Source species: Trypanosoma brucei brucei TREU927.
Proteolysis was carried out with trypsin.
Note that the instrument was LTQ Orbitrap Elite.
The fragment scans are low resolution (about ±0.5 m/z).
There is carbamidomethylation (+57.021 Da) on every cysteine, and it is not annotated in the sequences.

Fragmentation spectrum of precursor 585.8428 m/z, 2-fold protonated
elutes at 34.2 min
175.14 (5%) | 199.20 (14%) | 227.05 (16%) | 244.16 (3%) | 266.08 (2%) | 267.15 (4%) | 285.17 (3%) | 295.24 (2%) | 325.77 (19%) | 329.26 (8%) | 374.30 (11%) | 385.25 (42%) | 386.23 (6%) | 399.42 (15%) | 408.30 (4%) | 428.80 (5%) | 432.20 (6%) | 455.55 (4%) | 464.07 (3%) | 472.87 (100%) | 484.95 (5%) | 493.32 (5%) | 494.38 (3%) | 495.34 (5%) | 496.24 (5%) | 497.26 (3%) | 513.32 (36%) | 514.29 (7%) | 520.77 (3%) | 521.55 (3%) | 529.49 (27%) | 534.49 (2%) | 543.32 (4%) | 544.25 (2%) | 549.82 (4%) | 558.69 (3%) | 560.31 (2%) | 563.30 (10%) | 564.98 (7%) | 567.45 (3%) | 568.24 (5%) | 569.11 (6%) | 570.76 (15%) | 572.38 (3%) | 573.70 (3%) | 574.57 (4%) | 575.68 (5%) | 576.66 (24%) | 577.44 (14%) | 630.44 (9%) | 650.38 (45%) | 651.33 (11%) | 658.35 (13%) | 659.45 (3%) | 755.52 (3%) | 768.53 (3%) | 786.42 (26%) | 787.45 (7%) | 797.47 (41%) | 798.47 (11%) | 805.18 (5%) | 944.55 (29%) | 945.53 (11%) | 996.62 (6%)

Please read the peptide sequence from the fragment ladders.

The precursor has m/z 585.8428 and charge 2+, which gives a neutral mass of 1169.671 Da.

Series: y; read from: C-terminus; start: water plus a proton (19.018):
y1 175.14: +156.12 = R
y3 385.25: +210.11 = a gap that fits L/I + P (order open)
y4 513.32: +128.07 = K/Q
y5 650.38: +137.06 = H
y6 797.47: +147.09 = F
y7 944.55: +147.08 = F
Beyond the last y ion, up to the whole peptide (MH+): 226.13 = a gap that fits E + P, or L/I + L/I (order open)

The b ions, taken from the N-terminus, build up from a proton (1.007):
b2 227.05: +226.04 = a gap that fits E + P, or L/I + L/I (order open)
b3 374.30: +147.25 = F
b5 658.35: +284.05 = a gap that fits F + H, or H + M(+15.99), or K/Q + R (order open)
b6 786.42: +128.07 = K/Q
b8 996.62: +210.20 = a gap that fits L/I + P (order open)
Last b ion to whole peptide (MH+, less water): 156.05 = R

That gives [226.04 Da]FFH(K/Q)[210.20 Da]R; these steps do not settle the rest.

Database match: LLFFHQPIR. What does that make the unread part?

226.04: LL, 226.168 by calculation
210.20: PI, 210.137 by calculation
The peptide's calculated mass is 1169.671 Da.

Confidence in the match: firm, 99%
Assigned peaks: 175.14 = y1 | 385.25 = y3 | 513.32 = y4 | 650.38 = y5 | 325.77 = y5^2 | 797.47 = y6 | 399.42 = y6^2 | 944.55 = y7 | 472.87 = y7^2 | 529.49 = y8^2 | 227.05 = b2 | 374.30 = b3 | 658.35 = b5 | 786.42 = b6 | 996.62 = b8 | 495.34 = y4-H2O | 496.24 = y4-NH3 | 199.20 = a2 | 493.32 = a4 | 576.66 = p-H2O^2 | 386.23 = y3 isotope | 514.29 = y4 isotope | 651.33 = y5 isotope | 659.45 = b5 isotope | 787.45 = b6 isotope | 798.47 = y6 isotope | 945.53 = y7 isotope